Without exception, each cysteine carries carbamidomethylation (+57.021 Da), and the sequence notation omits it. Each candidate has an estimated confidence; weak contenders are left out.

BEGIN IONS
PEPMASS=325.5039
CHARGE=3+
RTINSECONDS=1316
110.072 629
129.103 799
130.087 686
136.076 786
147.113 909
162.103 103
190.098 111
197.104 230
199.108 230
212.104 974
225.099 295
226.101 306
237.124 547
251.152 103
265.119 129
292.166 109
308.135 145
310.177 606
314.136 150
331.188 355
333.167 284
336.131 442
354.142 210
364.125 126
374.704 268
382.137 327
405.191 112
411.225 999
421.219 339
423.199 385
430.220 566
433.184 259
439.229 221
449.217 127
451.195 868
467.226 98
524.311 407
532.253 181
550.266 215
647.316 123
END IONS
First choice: PESHITYK
Estimated confidence: 0.99
Could also be: none found
Modified residues: none
Monoisotopic mass: 973.4869 Da
Error: +3.0 ppm
Explained intensity: 81%
Backbone bonds with an ion: 7 of 7
Source protein: Coiled-coil domain-containing protein 83 (CCDC83, Q8IWF9)
Neutral mass: 973.490 Da
Residues whose order the peaks leave open: none
Explained peaks: 147.113 = y1 | 310.177 = y2 | 411.225 = y3 | 524.311 = y4 | 331.188 = y5^2+ | 374.704 = y6^2+ | 439.229 = y7^2+ | 314.136 = b3 | 451.195 = b4 | 226.101 = b4^2+ | 333.167 = b6^2+ | 129.103 = y1-H2O | 130.087 = y1-NH3 | 292.166 = y2-H2O | 430.220 = y7-H2O^2+ | 433.184 = b4-H2O | 647.316 = b6-H2O | 199.108 = a2 | 423.199 = a4 | 197.104 = internal-SH-CO | 225.099 = internal-SH | 237.124 = internal-TY-CO | 251.152 = internal-HI | 265.119 = internal-TY | 336.131 = internal-ESH-H2O | 354.142 = internal-ESH | 467.226 = internal-ESHI | 110.072 = immonium H | 136.076 = immonium Y

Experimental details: Organism of origin: Homo sapiens. Precursor fragmentation: HCD.